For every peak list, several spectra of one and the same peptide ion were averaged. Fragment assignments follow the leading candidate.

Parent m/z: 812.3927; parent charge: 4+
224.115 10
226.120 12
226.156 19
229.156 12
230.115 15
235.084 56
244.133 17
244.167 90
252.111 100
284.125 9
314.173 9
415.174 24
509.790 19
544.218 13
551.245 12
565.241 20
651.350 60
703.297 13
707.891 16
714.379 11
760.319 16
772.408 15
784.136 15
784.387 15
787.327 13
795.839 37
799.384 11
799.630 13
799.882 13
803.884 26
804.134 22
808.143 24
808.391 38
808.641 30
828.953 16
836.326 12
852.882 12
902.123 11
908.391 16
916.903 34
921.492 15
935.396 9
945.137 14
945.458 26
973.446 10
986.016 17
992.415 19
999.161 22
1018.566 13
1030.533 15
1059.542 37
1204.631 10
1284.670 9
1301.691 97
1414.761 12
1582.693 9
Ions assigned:
y2 +PK 244.17
y8 1018.57
y8^2 509.79
y10 +AD 1204.63
y11 +P 1301.69
y11^2 651.35
y12^2 +I 707.89
y13^2 +E 772.41
y14^2 +L 828.95
y16^2 +NA 921.49
y17^2 +E 986.02
y25^3 999.16
b2 +NH 252.11
b3 +Y 415.17
b4 +E 544.22
b6 +YE 836.33
b7 +V 935.40
b8 +G 992.42
b9^2 +H 565.24
b11^2 +FE 703.30
b12^2 +N 760.32
b13^2 +A 795.84
b15^2 +LE 916.90
b16^2 +I 973.45
y2-18 226.16
y11-17 1284.67
b2-17 235.08
b13-17^2 787.33
b15-17^2 908.39
a2 224.12
precursor-17^4 808.14
int(PAD) 284.13
int(ALE) 314.17
precursor-17^4 M+1 808.39
precursor-17^4 M+2 808.64
Top hit: NHYEYEVGHFENALEIPADTFREQLPK
Confidence: very high, 99%
Chemical formula: C147H212N38O46 | Explained intensity: 74% | Backbone bonds with an ion: 17 of 26

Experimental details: Source species: Escherichia coli. How were the ions fragmented? By HCD.